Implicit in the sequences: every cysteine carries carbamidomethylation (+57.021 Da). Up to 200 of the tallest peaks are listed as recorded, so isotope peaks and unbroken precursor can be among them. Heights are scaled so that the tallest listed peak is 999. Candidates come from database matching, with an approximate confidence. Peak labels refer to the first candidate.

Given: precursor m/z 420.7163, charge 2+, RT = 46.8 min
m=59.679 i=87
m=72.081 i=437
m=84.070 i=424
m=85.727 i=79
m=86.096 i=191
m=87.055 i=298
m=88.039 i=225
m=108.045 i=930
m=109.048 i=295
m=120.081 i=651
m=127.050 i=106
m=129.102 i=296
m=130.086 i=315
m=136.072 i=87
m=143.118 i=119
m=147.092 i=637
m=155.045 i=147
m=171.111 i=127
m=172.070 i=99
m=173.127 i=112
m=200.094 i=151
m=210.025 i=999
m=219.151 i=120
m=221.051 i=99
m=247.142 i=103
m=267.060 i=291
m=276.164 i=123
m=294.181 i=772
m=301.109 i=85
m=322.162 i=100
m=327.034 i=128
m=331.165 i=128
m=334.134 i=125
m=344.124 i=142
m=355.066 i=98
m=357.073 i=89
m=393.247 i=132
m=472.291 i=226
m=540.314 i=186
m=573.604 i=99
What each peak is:
72.081	V immonium
87.055	a1
120.081	F immonium
129.102	y1-H2O
130.086	y1-NH3
155.045	b2-NH3
172.070	b2
294.181	y2
301.109	b3
334.134	internal GEF
393.247	y3
540.314	y4
Peptide call: NGEFVFK
Confidence: 99%
Modifications: none
Intensity explained: 36%
Bonds covered: 4 of 6
Protein match: Penicillin-binding protein 1A (ponA, Q04707)
Location: 643-649
Species: Streptococcus pneumoniae
Precursor neutral mass: 839.418 Da
Stretches of unproven order: N1-G2, F6-K7

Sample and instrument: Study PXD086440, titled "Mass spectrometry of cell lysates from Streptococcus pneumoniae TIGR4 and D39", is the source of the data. Organisms in this study: Streptococcus pneumoniae TIGR4 and Streptococcus pneumoniae D39. The sample: strain: TIGR4; genotype: wild type; material: cell lysate; extract: size-exclusion fractions 4-5, >10 kDa, SDS-PAGE band. Digestion: trypsin. Acquisition instrument: Q Exactive HF.